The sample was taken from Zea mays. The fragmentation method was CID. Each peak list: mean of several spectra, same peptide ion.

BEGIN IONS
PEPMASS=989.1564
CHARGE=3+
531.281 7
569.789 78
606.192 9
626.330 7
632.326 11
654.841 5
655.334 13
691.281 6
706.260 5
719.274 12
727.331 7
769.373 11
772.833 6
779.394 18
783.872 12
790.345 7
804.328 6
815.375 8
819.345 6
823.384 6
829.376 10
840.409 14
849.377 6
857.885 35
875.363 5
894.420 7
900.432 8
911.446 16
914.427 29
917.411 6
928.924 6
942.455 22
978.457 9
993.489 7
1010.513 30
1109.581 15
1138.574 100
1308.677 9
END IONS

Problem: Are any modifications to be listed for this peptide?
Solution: Yes, the peptide carries carbamidomethylation on C14 and carbamidomethylation on C15.

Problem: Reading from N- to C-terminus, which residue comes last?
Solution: R = arginine.

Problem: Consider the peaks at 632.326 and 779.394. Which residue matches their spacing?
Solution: A difference of 147.068 is observed; it matches phenylalanine (F), residue mass 147.068.

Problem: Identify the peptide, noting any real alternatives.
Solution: {"GIAEGNLNAAVVDC(cam)C(cam)IGIPVYFTDLQR": 0.99}

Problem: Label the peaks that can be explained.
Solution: 531.281 y(4); 632.326 y(5) +T; 779.394 y(6) +F; 942.455 y(7) +Y; 1138.574 y(9) +PV; 569.789 y(9)++; 626.330 y(10)++ +I; 1308.677 y(11) +G; 654.841 y(11)++; 928.924 y(15)++; 978.457 y(16)++ +V; 655.334 b(7); 769.373 b(8) +N; 840.409 b(9) +A; 911.446 b(10) +A; 1010.513 b(11) +V; 1109.581 b(12) +V; 823.384 b(9)-NH3; 894.420 b(10)-NH3; 993.489 b(11)-NH3

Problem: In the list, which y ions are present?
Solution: y4, y5, y6, y7, y9, y10, y11, y15 and y16.

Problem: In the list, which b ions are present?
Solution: b7, b8, b9, b10, b11 and b12.

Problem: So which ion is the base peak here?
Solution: m/z 1138.574 represents y(9), namely the last 9 residues (PVYFTDLQR), charge 1+.

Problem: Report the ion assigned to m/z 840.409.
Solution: The peak at m/z 840.409 belongs to b(9), i.e. the first 9 residues (GIAEGNLNA), charge 1+.